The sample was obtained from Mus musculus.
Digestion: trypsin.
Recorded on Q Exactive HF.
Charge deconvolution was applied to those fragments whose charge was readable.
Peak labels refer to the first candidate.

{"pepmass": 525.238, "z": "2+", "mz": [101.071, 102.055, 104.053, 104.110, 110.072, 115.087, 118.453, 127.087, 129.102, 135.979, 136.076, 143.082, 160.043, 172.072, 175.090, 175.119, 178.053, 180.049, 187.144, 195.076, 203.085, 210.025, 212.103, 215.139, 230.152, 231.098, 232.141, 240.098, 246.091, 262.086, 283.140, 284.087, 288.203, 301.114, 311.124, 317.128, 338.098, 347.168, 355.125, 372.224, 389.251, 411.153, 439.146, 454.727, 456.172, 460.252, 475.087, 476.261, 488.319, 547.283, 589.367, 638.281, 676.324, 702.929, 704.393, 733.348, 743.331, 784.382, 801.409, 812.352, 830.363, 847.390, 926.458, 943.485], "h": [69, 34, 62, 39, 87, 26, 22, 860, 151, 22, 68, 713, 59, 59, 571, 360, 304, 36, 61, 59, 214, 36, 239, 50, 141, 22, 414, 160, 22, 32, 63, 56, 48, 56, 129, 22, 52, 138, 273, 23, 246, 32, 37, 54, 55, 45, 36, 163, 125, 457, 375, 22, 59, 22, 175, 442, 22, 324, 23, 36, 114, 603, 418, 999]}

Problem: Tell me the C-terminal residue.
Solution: It is arginine (R).

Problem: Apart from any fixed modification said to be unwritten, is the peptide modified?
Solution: Nope.

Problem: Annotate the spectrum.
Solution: y(8) (847.390) | a(2) (175.090) | y(5) (547.283) | y(7) (733.348) | y(2) (232.141) | y(1) (175.119) | b(2) (203.085) | y(3) (347.168) | y(8)-17 (830.363) | imm(M) (104.053) | y(6) (676.324) | internal NGE (301.114) | y(4) (460.252) | imm(E) (102.055) | b(3) (317.128)

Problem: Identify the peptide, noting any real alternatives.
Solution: AMNGESLDGR
ID confidence: 0.99

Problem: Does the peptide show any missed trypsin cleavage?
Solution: Missed sites: 0.

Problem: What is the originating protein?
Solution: RNA-binding protein 3 (Rbm3, O89086), residues 66 to 75.

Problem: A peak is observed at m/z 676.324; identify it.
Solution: Assignment for m/z 676.324: y(6), i.e. the last 6 residues (ESLDGR), charge 1+.

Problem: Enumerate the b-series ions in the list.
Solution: b2 and b3.